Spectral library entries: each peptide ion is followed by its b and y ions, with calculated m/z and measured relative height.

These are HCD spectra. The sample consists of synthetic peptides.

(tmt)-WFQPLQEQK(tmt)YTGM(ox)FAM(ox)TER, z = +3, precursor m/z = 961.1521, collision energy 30
1) 175.119|486 y1
2) 304.162|135 y2
3) 405.209|54 y3
4) 416.250|594 b1
5) 563.318|432 b2
6) 623.282|27 y5
7) 691.377|999 b3
8) 770.350|54 y6
9) 788.429|54 b4
10) 822.469|351 b9++
11) 862.421|81 y12++
12) 901.513|162 b5
13) 904.001|189 b10++
14) 954.525|216 b11++
15) 983.035|135 b12++
16) 1029.572|108 b6
17) 1056.553|81 b13++
18) 1075.455|27 y9
19) 1096.040|189 y16++
20) 1130.087|54 b14++
21) 1158.615|189 b7
22) 1160.069|27 y17++
23) 1165.606|81 b15++
24) 1233.603|108 y18++
25) 1239.124|27 b16++
26) 1286.673|108 b8
27) 1354.169|54 b18++

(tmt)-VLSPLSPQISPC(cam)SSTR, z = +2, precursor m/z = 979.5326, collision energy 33
1) 175.119|130 y1
2) 276.167|30 y2
3) 329.239|909 b1
4) 363.199|30 y3
5) 442.323|729 b2
6) 450.231|40 y4
7) 529.355|999 b3
8) 566.774|30 y10++
9) 610.290|20 y11++
10) 626.407|10 b4
11) 707.314|180 y6
12) 715.359|40 y13++
13) 739.492|200 b5
14) 758.875|10 y14++
15) 794.346|170 y7
16) 826.524|390 b6
17) 907.430|60 y8
18) 1035.489|10 y9
19) 1051.635|50 b8
20) 1132.542|330 y10
21) 1164.719|60 b9
22) 1219.574|140 y11
23) 1251.751|70 b10
24) 1332.658|40 y12
25) 1429.710|300 y13
26) 1516.742|150 y14
27) 1629.827|120 y15

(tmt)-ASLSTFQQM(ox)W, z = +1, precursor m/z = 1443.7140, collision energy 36
1) 205.097|60 y1
2) 301.207|410 b1
3) 388.239|909 b2
4) 501.323|729 b3
5) 588.355|999 b4
6) 689.403|969 b5
7) 836.472|470 b6
8) 964.530|789 b7
9) 1092.589|360 b8

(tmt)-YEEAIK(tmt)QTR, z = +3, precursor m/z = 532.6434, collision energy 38
1) 175.119|957 y1
2) 276.167|98 y2
3) 381.245|70 y4++
4) 393.234|197 b1
5) 404.225|113 y3
6) 437.787|70 y5++
7) 473.306|746 y6++
8) 522.276|436 b2
9) 537.827|577 y7++
10) 596.853|999 b6++
11) 602.348|366 y8++
12) 651.319|577 b3
13) 660.882|506 b7++
14) 711.406|591 b8++
15) 722.356|605 b4
16) 761.483|42 y4
17) 835.440|98 b5
18) 945.604|28 y6
19) 1203.689|28 y8

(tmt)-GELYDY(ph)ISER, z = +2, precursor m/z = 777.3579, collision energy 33
1) 175.119|799 y1
2) 287.192|150 b1
3) 304.162|190 y2
4) 391.194|170 y3
5) 416.234|400 b2
6) 504.278|60 y4
7) 529.318|260 b3
8) 692.382|240 b4
9) 747.307|749 y5
10) 807.409|999 b5
11) 862.334|80 y6
12) 1025.398|200 y7
13) 1050.438|340 b6
14) 1138.482|170 y8
15) 1163.522|190 b7
16) 1250.554|70 b8
17) 1379.597|180 b9

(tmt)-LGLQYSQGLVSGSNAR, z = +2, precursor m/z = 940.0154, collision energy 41
1) 175.119|579 y1
2) 246.156|150 y2
3) 343.254|659 b1
4) 360.199|90 y3
5) 400.276|999 b2
6) 447.231|80 y4
7) 504.252|190 y5
8) 513.360|589 b3
9) 591.284|210 y6
10) 641.418|769 b4
11) 690.353|120 y7
12) 803.437|70 y8
13) 804.482|250 b5
14) 860.458|200 y9
15) 891.514|150 b6
16) 988.517|90 y10
17) 1019.572|110 b7
18) 1075.549|190 y11
19) 1076.594|340 b8
20) 1189.678|90 b9
21) 1238.612|160 y12
22) 1288.746|30 b10
23) 1366.671|90 y13
24) 1479.755|30 y14
25) 1536.776|130 y15

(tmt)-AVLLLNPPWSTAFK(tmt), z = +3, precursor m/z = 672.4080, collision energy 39
1) 301.207|140 b1
2) 376.276|370 y1
3) 400.276|340 b2
4) 513.360|739 b3
5) 523.344|490 y2
6) 581.827|500 y8++
7) 594.381|250 y3
8) 626.444|999 b4
9) 695.429|260 y4
10) 739.528|619 b5
11) 782.461|450 y5
12) 853.571|599 b6
13) 968.540|160 y6
14) 1065.593|180 y7

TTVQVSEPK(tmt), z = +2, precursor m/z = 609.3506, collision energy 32
1) 203.103|120 b2
2) 302.171|40 b3
3) 376.276|80 y1
4) 430.230|190 b4
5) 458.769|20 y6++
6) 473.328|999 y2
7) 529.298|70 b5
8) 602.371|120 y3
9) 616.330|20 b6
10) 689.403|869 y4
11) 788.472|350 y5
12) 916.530|140 y6
13) 1015.599|30 y7

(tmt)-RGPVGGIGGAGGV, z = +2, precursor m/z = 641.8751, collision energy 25
1) 118.086|70 y1
2) 175.108|100 y2
3) 232.129|140 y3
4) 303.166|70 y4
5) 360.188|80 y5
6) 386.271|180 b1
7) 417.209|240 y6
8) 433.774|170 b7++
9) 443.293|70 b2
10) 462.285|120 b8++
11) 490.796|190 b9++
12) 526.314|869 b10++
13) 530.293|70 y7
14) 554.825|999 b11++
15) 583.336|959 b12++
16) 587.315|100 y8
17) 639.414|230 b4
18) 644.336|210 y9
19) 866.541|180 b7
20) 897.479|100 y12
21) 1051.621|110 b10